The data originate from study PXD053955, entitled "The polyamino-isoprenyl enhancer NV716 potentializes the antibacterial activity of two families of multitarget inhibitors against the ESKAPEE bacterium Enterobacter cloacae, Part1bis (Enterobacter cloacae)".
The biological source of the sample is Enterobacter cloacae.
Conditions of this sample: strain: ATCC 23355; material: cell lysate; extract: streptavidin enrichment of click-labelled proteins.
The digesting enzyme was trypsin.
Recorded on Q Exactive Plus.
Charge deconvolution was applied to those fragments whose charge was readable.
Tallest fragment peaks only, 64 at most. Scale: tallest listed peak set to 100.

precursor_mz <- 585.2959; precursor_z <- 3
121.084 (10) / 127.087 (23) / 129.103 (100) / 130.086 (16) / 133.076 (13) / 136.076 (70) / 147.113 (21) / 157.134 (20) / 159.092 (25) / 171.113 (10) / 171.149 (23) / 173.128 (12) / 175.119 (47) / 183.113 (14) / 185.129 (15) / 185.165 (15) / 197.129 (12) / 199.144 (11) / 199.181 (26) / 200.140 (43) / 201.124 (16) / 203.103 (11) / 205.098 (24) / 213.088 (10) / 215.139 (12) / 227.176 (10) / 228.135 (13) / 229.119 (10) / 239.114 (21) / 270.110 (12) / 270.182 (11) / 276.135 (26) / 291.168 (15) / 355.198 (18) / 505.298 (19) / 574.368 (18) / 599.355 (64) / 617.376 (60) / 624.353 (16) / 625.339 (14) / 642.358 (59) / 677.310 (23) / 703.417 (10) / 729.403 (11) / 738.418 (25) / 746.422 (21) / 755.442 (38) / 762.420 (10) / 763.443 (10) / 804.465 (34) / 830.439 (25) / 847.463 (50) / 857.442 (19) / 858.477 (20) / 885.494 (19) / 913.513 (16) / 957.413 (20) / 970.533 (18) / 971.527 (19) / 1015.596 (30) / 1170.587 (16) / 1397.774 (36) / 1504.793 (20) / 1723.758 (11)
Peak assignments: y1 (175.12), y5 (617.38), y6 (746.42), y7 (847.46), b2 (205.10), b3 (276.14), b7 (677.31), y7-NH3 (830.44)
Top hit: FGAIAGC[Carbamidomethyl]MVTEGTIK[Carbamyl]R
Assignment confidence: 40%